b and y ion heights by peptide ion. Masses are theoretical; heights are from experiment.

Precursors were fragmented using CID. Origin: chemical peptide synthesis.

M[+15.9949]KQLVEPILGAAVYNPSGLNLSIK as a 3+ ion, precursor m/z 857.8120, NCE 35
BEGIN PEAKS
#1 347.229[5%] <y3>
#2 460.313[3%] <y4>
#3 464.777[6%] <y9^2+>
#4 478.268[1%] <b8^2+>
#5 517.280[3%] <b4>
#6 521.798[3%] <y10^2+>
#7 534.810[3%] <b9^2+>
#8 563.320[3%] <b10^2+>
#9 574.356[9%] <y5>
#10 598.839[11%] <b11^2+>
#11 603.330[4%] <y11^2+>
#12 616.349[12%] <b5>
#13 634.358[32%] <b12^2+>
#14 652.864[4%] <y12^2+>
#15 683.892[37%] <b13^2+>
#16 687.440[3%] <y6>
#17 688.383[4%] <y13^2+>
#18 723.901[4%] <y14^2+>
#19 744.461[9%] <y7>
#20 745.391[17%] <b6>
#21 752.412[9%] <y15^2+>
#22 765.423[37%] <b14^2+>
#23 808.954[10%] <y16^2+>
#24 822.445[92%] <b15^2+>
#25 831.493[9%] <y8>
#26 842.444[4%] <b7>
#27 870.971[1%] <b16^2+>
#28 914.022[11%] <y18^2+>
#29 928.546[100%] <y9>
#30 942.998[2%] <b18^2+>
#31 955.528[3%] <b8>
#32 978.544[6%] <y19^2+>
#33 999.540[10%] <b19^2+>
#34 1028.078[4%] <y20^2+>
#35 1042.589[43%] <y10>
#36 1056.562[8%] <b20^2+>
#37 1068.612[4%] <b9>
#38 1084.620[2%] <y21^2+>
#39 1113.104[23%] <b21^2+>
#40 1125.634[2%] <b10>
#41 1148.649[6%] <y22^2+>
#42 1156.620[9%] <b22^2+>
#43 1196.671[4%] <b11>
#44 1205.652[40%] <y11>
#45 1212.697[8%] <y23^2+>
#46 1267.708[5%] <b12>
#47 1304.721[8%] <y12>
#48 1366.776[3%] <b13>
#49 1375.758[3%] <y13>
#50 1643.883[2%] <b15>
END PEAKS

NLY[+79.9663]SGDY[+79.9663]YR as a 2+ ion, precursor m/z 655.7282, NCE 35
BEGIN PEAKS
#1 228.134[13%] <b2>
#2 338.182[7%] <y2>
#3 348.623[1%] <y4^2+>
#4 377.134[2%] <y5^2+>
#5 420.650[1%] <y6^2+>
#6 471.164[21%] <b3>
#7 542.165[76%] <y7^2+>
#8 558.196[11%] <b4>
#9 581.212[14%] <y3>
#10 598.707[25%] <y8^2+>
#11 615.217[16%] <b5>
#12 696.239[6%] <y4>
#13 730.244[4%] <b6>
#14 753.260[25%] <y5>
#15 840.292[68%] <y6>
#16 973.274[3%] <b7>
#17 1083.322[100%] <y7>
#18 1136.337[3%] <b8>
END PEAKS

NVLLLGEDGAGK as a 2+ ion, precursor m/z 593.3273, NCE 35
BEGIN PEAKS
#1 204.134[4%] <y2>
#2 214.119[11%] <b2>
#3 275.171[2%] <y3>
#4 327.203[35%] <b3>
#5 332.193[3%] <y4>
#6 440.287[42%] <b4>
#7 447.220[7%] <y5>
#8 486.772[5%] <y10^2+>
#9 536.306[24%] <y11^2+>
#10 553.371[56%] <b5>
#11 576.262[15%] <y6>
#12 610.392[5%] <b6>
#13 633.284[100%] <y7>
#14 739.435[4%] <b7>
#15 746.368[56%] <y8>
#16 854.462[5%] <b8>
#17 859.452[39%] <y9>
#18 911.483[2%] <b9>
#19 972.536[43%] <y10>
#20 982.520[12%] <b10>
#21 1039.542[3%] <b11>
END PEAKS

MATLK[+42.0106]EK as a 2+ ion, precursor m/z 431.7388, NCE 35
BEGIN PEAKS
#1 147.113[2%] <y1>
#2 203.085[30%] <b2>
#3 276.155[5%] <y2>
#4 304.133[9%] <b3>
#5 330.700[4%] <y5^2+>
#6 417.217[2%] <b4>
#7 446.261[15%] <y3>
#8 559.345[16%] <y4>
#9 587.322[4%] <b5>
#10 660.393[100%] <y5>
#11 716.365[4%] <b6>
#12 731.430[34%] <y6>
END PEAKS

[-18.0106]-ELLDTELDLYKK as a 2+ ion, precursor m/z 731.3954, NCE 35
BEGIN PEAKS
#1 275.208[13%] <y2>
#2 338.207[13%] <b3>
#3 390.237[2%] <y6^2+>
#4 438.271[23%] <y3>
#5 453.234[17%] <b4>
#6 454.758[4%] <y7^2+>
#7 505.282[90%] <y8^2+>
#8 551.355[73%] <y4>
#9 554.282[62%] <b5>
#10 562.795[52%] <y9^2+>
#11 619.337[47%] <y10^2+>
#12 666.382[83%] <y5>
#13 675.879[1%] <y11^2+>
#14 683.325[22%] <b6>
#15 779.466[100%] <y6>
#16 796.409[15%] <b7>
#17 908.509[69%] <y7>
#18 911.436[19%] <b8>
#19 1009.556[90%] <y8>
#20 1024.520[12%] <b9>
#21 1124.583[38%] <y9>
#22 1187.583[3%] <b10>
#23 1237.667[2%] <y10>
#24 1315.678[1%] <b11>
END PEAKS

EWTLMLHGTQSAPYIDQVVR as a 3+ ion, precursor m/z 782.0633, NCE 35
BEGIN PEAKS
#1 274.187[1%] <y2>
#2 373.256[1%] <y3>
#3 495.274[38%] <y8^2+>
#4 501.314[3%] <y4>
#5 530.793[4%] <y9^2+>
#6 599.290[2%] <b10^2+>
#7 616.341[11%] <y5>
#8 638.338[2%] <y11^2+>
#9 642.806[2%] <b11^2+>
#10 661.301[5%] <b5>
#11 678.324[34%] <b12^2+>
#12 688.862[2%] <y12^2+>
#13 717.373[2%] <y13^2+>
#14 726.851[4%] <b13^2+>
#15 729.425[10%] <y6>
#16 774.385[2%] <b6>
#17 808.382[2%] <b14^2+>
#18 842.444[2%] <y15^2+>
#19 864.924[2%] <b15^2+>
#20 892.489[5%] <y7>
#21 911.444[2%] <b7>
#22 922.438[3%] <b16^2+>
#23 964.507[3%] <y17^2+>
#24 986.467[3%] <b17^2+>
#25 989.541[100%] <y8>
#26 1015.030[5%] <y18^2+>
#27 1036.001[7%] <b18^2+>
#28 1060.579[2%] <y9>
#29 1069.514[2%] <b9>
#30 1085.536[8%] <b19^2+>
#31 1147.611[2%] <y10>
#32 1355.641[15%] <b12>
END PEAKS

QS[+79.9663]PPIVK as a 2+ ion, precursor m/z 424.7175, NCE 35
BEGIN PEAKS
#1 147.113[100%] <y1>
#2 228.663[4%] <y4^2+>
#3 246.181[84%] <y2>
#4 277.189[19%] <y5^2+>
#5 296.064[26%] <b2>
#6 359.265[27%] <y3>
#7 360.688[8%] <y6^2+>
#8 393.117[11%] <b3>
#9 456.318[52%] <y4>
#10 490.170[2%] <b4>
#11 553.371[88%] <y5>
#12 603.254[11%] <b5>
#13 702.322[14%] <b6>
#14 720.369[8%] <y6>
END PEAKS

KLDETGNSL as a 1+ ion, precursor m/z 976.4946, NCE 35
BEGIN PEAKS
#1 333.177[2%] <y3>
#2 357.213[17%] <b3>
#3 390.198[2%] <y4>
#4 486.256[30%] <b4>
#5 491.246[17%] <y5>
#6 587.304[44%] <b5>
#7 620.289[24%] <y6>
#8 644.325[33%] <b6>
#9 735.316[15%] <y7>
#10 758.368[94%] <b7>
#11 845.400[100%] <b8>
#12 848.400[21%] <y8>
END PEAKS

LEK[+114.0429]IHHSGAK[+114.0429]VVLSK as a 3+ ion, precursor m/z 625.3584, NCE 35
BEGIN PEAKS
#1 234.145[10%] <y2>
#2 243.134[16%] <b2>
#3 299.682[2%] <b4^2+>
#4 347.229[10%] <y3>
#5 368.211[1%] <b5^2+>
#6 394.255[3%] <y6^2+>
#7 429.774[6%] <y7^2+>
#8 436.741[14%] <b6^2+>
#9 446.297[14%] <y4>
#10 458.285[10%] <y8^2+>
#11 480.257[18%] <b7^2+>
#12 485.272[32%] <b3>
#13 501.801[23%] <y9^2+>
#14 508.767[8%] <b8^2+>
#15 544.286[69%] <b9^2+>
#16 545.366[7%] <y5>
#17 570.330[50%] <y10^2+>
#18 598.356[47%] <b4>
#19 638.860[34%] <y11^2+>
#20 665.355[10%] <b10^2+>
#21 695.402[28%] <y12^2+>
#22 714.889[12%] <b11^2+>
#23 735.415[32%] <b5>
#24 764.423[19%] <b12^2+>
#25 787.504[12%] <y6>
#26 816.471[100%] <y13^2+>
#27 820.965[25%] <b13^2+>
#28 858.541[8%] <y7>
#29 864.481[35%] <b14^2+>
#30 872.474[24%] <b6>
#31 880.992[24%] <y14^2+>
#32 915.562[16%] <y8>
#33 959.506[1%] <b7>
#34 1002.594[12%] <y9>
#35 1087.564[2%] <b9>
#36 1139.653[3%] <y10>
END PEAKS

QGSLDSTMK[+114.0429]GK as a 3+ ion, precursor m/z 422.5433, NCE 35
BEGIN PEAKS
#1 147.113[9%] <y1>
#2 186.087[4%] <b2>
#3 204.134[30%] <y2>
#4 223.640[9%] <y3^2+>
#5 289.160[30%] <y4^2+>
#6 339.684[30%] <y5^2+>
#7 383.200[48%] <y6^2+>
#8 386.203[13%] <b4>
#9 440.713[43%] <y7^2+>
#10 446.272[91%] <y3>
#11 497.255[13%] <y8^2+>
#12 501.230[26%] <b5>
#13 531.748[43%] <b9^2+>
#14 540.771[17%] <y9^2+>
#15 560.259[17%] <b10^2+>
#16 569.282[13%] <y10^2+>
#17 577.313[100%] <y4>
#18 588.262[9%] <b6>
#19 678.360[9%] <y5>
#20 689.310[13%] <b7>
#21 820.351[4%] <b8>
END PEAKS

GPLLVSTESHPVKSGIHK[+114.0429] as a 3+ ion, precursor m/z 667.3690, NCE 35
BEGIN PEAKS
#1 261.156[2%] <y1>
#2 268.166[6%] <b3>
#3 381.250[6%] <b4>
#4 398.215[1%] <y2>
#5 480.318[8%] <b5>
#6 490.288[3%] <y8^2+>
#7 558.817[4%] <y9^2+>
#8 567.350[2%] <b6>
#9 568.320[1%] <y4>
#10 602.333[4%] <y10^2+>
#11 655.352[5%] <y5>
#12 717.378[12%] <y12^2+>
#13 760.894[88%] <y13^2+>
#14 783.447[1%] <y6>
#15 801.946[3%] <b16^2+>
#16 810.429[100%] <y14^2+>
#17 866.971[25%] <y15^2+>
#18 870.476[5%] <b17^2+>
#19 923.513[8%] <y16^2+>
#20 979.568[4%] <y8>
#21 1021.531[2%] <b10>
END PEAKS

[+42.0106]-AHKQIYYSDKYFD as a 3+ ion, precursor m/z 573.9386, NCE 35
BEGIN PEAKS
#1 251.114[8%] <b2>
#2 254.137[1%] <b4^2+>
#3 281.113[11%] <y2>
#4 310.679[14%] <b5^2+>
#5 379.209[17%] <b3>
#6 387.669[7%] <y6^2+>
#7 392.211[51%] <b6^2+>
#8 444.177[3%] <y3>
#9 469.201[16%] <y7^2+>
#10 473.743[31%] <b7^2+>
#11 507.267[11%] <b4>
#12 517.259[10%] <b8^2+>
#13 550.732[9%] <y8^2+>
#14 620.352[23%] <b5>
#15 638.820[16%] <b10^2+>
#16 671.304[6%] <y10^2+>
#17 687.298[24%] <y5>
#18 720.351[42%] <b11^2+>
#19 735.351[25%] <y11^2+>
#20 774.330[87%] <y6>
#21 783.415[25%] <b6>
#22 793.886[100%] <b12^2+>
#23 803.880[17%] <y12^2+>
#24 937.394[65%] <y7>
#25 946.478[7%] <b7>
#26 1100.457[8%] <y8>
END PEAKS

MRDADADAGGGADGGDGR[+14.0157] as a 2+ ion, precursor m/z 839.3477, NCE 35
BEGIN PEAKS
#1 246.156[13%] <y2>
#2 288.149[4%] <b2>
#3 403.176[7%] <b3>
#4 474.213[3%] <b4>
#5 475.226[49%] <y5>
#6 589.240[57%] <b5>
#7 590.253[14%] <y6>
#8 602.238[6%] <b13^2+>
#9 602.745[12%] <y14^2+>
#10 660.277[5%] <b6>
#11 661.290[2%] <y7>
#12 718.311[2%] <y8>
#13 773.827[3%] <y17^2+>
#14 775.333[100%] <y9>
#15 832.354[4%] <y10>
#16 846.341[1%] <b8>
#17 903.391[76%] <y11>
#18 960.384[3%] <b10>
#19 1017.405[2%] <b11>
#20 1018.418[6%] <y12>
#21 1088.443[5%] <b12>
#22 1089.456[52%] <y13>
#23 1203.469[78%] <b13>
#24 1204.483[24%] <y14>
#25 1260.491[1%] <b14>
#26 1275.520[9%] <y15>
#27 1317.512[1%] <b15>
#28 1390.547[4%] <y16>
#29 1432.539[52%] <b16>
#30 1489.561[3%] <b17>
END PEAKS